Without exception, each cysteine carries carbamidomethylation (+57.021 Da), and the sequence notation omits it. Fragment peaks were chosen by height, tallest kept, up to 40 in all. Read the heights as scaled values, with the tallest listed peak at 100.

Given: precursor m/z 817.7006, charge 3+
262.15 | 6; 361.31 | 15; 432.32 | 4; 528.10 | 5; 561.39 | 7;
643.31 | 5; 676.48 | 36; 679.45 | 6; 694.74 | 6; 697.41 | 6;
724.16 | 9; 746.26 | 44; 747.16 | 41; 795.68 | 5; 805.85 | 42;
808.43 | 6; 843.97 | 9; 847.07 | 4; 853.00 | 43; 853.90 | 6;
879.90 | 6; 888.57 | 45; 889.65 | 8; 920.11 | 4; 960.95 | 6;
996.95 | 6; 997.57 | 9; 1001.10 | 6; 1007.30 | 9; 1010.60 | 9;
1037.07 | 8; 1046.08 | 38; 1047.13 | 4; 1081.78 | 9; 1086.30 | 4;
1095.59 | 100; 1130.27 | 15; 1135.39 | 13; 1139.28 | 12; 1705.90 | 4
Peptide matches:
#1 LAGAS[+79.9663]LDGGGGAGAGGGGGAAAAADEAVSR (confidence 0.90)
PTMs: phosphorylation on S5 | Calculated mass: 2450.0823 Da | Precursor error: -1.0 ppm | Share of listed intensity explained: 70% | Cleavages seen: 11 of 29 | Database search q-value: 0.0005 | Order taken from the database: L1-A12, G15-A20
Identified fragments:
262.15 | 6 "y2"; 361.31 | 15 "y3"; 432.32 | 4 "y4"; 528.10 | 5 "unknown"; 561.39 | 7 "y5";
643.31 | 5 "unknown"; 676.48 | 36 "y6"; 679.45 | 6 "unknown"; 694.74 | 6 "y17^2+"; 697.41 | 6 "b20-H3PO4^2+";
724.16 | 9 "unknown"; 746.26 | 44 "b20^2+"; 747.16 | 41 "unknown"; 795.68 | 5 "unknown"; 805.85 | 42 "unknown";
808.43 | 6 "b22-H2O^2+"; 843.97 | 9 "y22^2+ or b23-H2O^2+"; 847.07 | 4 "unknown"; 853.00 | 43 "b23^2+"; 853.90 | 6 "unknown";
879.90 | 6 "unknown"; 888.57 | 45 "b24^2+"; 889.65 | 8 "unknown"; 920.11 | 4 "unknown"; 960.95 | 6 "unknown";
996.95 | 6 "b27-H3PO4^2+"; 997.57 | 9 "unknown"; 1001.10 | 6 "unknown"; 1007.30 | 9 "b12"; 1010.60 | 9 "b26^2+";
1037.07 | 8 "b27-H2O^2+"; 1046.08 | 38 "b27^2+"; 1047.13 | 4 "unknown"; 1081.78 | 9 "unknown"; 1086.30 | 4 "unknown";
1095.59 | 100 "b28^2+"; 1130.27 | 15 "b29-H2O^2+"; 1135.39 | 13 "b14"; 1139.28 | 12 "b29^2+"; 1705.90 | 4 "unknown"

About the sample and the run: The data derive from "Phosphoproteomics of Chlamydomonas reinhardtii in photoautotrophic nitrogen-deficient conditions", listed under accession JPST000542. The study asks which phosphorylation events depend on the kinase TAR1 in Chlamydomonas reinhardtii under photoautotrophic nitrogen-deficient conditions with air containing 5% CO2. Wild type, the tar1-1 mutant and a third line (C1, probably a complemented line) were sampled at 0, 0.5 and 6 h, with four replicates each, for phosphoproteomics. Sample details: organism: Chlamydomonas reinhardtii; material: cells; genotype: tar1-1 mutant; medium: photoautotrophic, nitrogen-deficient, air with 5% CO2. Cleaved with trypsin. MS used: LTQ Orbitrap. The fragment scans are low resolution (about ±0.5 m/z).